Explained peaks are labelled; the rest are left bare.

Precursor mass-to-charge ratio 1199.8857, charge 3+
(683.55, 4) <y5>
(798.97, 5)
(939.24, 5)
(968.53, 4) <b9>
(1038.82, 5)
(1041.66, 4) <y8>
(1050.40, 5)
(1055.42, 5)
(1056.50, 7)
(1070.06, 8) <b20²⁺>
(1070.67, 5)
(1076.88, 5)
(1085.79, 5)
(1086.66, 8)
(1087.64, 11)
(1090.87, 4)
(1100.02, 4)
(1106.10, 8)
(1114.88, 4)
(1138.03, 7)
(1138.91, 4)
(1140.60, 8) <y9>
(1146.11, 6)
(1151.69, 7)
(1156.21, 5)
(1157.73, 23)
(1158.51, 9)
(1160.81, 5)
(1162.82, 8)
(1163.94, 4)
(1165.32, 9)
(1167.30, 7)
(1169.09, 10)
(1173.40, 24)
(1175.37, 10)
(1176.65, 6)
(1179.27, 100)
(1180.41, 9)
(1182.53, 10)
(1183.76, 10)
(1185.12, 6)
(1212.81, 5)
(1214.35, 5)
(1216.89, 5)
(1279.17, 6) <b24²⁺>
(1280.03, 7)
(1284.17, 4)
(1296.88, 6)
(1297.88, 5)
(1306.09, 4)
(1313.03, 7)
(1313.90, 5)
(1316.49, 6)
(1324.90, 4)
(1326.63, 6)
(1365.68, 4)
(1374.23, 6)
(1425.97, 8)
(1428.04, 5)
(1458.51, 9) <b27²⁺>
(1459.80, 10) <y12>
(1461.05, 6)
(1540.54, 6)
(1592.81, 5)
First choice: ASTEFDTTDKDITPM[Oxidation]GGFAHYGVVNEDYIM[Oxidation]IK
ID confidence: highly likely
Mods: oxidation on M15 and oxidation on M30
Molecular formula: C158H237N37O55S2
Precursor mass error: +0.7 ppm
Bond coverage: 5 of 31
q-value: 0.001
Neutral mass: 3596.635 Da

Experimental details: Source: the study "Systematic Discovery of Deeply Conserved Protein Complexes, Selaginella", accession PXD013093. The material is from Selaginella moellendorffii. Sample details: run type: fraction series; material: green tissue; extract: native protein extract, size exclusion chromatography; fraction: SEC fraction 05. Protease used: trypsin. Instrument = Orbitrap Fusion Lumos. Fragment m/z values are accurate only to about 0.5.